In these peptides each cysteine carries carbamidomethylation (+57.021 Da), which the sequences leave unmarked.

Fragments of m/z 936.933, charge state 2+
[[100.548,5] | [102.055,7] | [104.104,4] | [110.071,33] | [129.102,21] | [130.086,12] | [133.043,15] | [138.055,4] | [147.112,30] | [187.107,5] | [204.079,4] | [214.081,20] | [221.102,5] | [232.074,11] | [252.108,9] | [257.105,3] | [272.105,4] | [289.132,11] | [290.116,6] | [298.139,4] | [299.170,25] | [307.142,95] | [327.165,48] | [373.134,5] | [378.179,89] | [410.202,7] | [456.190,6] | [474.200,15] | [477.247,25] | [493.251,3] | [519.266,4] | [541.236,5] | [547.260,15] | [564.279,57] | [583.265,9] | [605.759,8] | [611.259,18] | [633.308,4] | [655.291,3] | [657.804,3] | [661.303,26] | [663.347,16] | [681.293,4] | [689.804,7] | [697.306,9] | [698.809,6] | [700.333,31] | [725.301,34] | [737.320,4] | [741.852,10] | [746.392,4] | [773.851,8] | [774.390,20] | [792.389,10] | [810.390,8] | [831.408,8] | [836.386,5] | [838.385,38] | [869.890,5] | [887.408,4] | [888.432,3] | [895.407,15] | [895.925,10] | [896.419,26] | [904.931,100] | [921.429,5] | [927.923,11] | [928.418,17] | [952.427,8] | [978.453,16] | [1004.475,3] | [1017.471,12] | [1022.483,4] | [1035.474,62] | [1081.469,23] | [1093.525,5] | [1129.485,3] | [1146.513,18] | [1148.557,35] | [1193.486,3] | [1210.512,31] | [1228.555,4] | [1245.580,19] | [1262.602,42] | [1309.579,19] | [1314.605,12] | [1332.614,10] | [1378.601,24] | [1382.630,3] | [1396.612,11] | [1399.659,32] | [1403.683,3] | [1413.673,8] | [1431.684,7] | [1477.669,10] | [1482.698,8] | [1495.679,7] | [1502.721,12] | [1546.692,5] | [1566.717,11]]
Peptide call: (+27.99)-ANLM(+15.99)HNLGGEEVSVACK
Assignment confidence: 0.85
Not ruled out: other - 0.15
Calculated monoisotopic mass: 1871.8506 Da; Backbone bonds with an ion: 16 of 16; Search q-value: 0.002; From protein: Alpha-2-HS-glycoprotein (Ahsg, P29699); Protein's organism: Mus musculus; Precursor neutral mass: 1871.851 Da; Stretches of unproven order: none
Ions assigned: 102.06 -> immonium E | 110.07 -> immonium H | 129.10 -> y1-18 | 130.09 -> y1-17 | 133.04 -> immonium C(cam) | 147.11 -> y1 | 187.11 -> VS internal | 204.08 -> AC-28 internal | 214.08 -> b2 | 232.07 -> AC internal | 252.11 -> HN internal | 289.13 -> y2-18 | 290.12 -> y2-17 | 299.17 -> a3 | 307.14 -> y2 | 327.17 -> b3 | 373.13 -> GGEE internal | 378.18 -> y3 | 410.20 -> b4-64 | 456.19 -> b4-18 | 474.20 -> b4 | 477.25 -> y4 | 541.24 -> b10(2+) | 547.26 -> b5-64 | 564.28 -> y5 | 583.27 -> a5 | 605.76 -> b11(2+) | 611.26 -> b5 | 655.29 -> b12(2+) | 661.30 -> b6-64 | 663.35 -> y6 | 689.80 -> b13-18(2+) | 697.31 -> a6 | 698.81 -> b13(2+) | 700.33 -> y13(2+) | 725.30 -> b6 | 741.85 -> y14-64(2+) | 773.85 -> y14(2+) | 774.39 -> b7-64 | 792.39 -> y7 | 810.39 -> a7 | 831.41 -> b8-64 | 838.39 -> b7 | 887.41 -> y16(2+) | 888.43 -> b9-64 | 895.41 -> b8 | 904.93 -> prec-64(2+) | 921.43 -> y8 | 927.92 -> prec-18(2+) | 928.42 -> prec-17(2+) | 952.43 -> b9 | 978.45 -> y9 | 1017.47 -> y10-18 | 1035.47 -> y10 | 1081.47 -> b10 | 1146.51 -> b11-64 | 1148.56 -> y11 | 1193.49 -> b11-17 | 1210.51 -> b11 | 1245.58 -> y12-17 | 1262.60 -> y12 | 1309.58 -> b12 | 1332.61 -> b13-64 | 1378.60 -> b13-18 | 1382.63 -> y13-17 | 1396.61 -> b13 | 1399.66 -> y13 | 1431.68 -> b14-64 | 1477.67 -> b14-18 | 1482.70 -> y14-64 | 1495.68 -> b14 | 1502.72 -> b15-64 | 1546.69 -> y14 | 1566.72 -> b15

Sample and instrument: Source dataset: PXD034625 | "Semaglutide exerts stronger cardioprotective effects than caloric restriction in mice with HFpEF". Biological source: Mus musculus. Aged female mice were fed a high-fat diet with angiotensin II infusion to model HFpEF, then treated with semaglutide, vehicle or pair feeding, and compared with chow controls. Left ventricle and plasma proteomes were measured. Experimental condition: material: blood plasma. Enzymatic digestion was performed using trypsin. The method of fragmentation was HCD.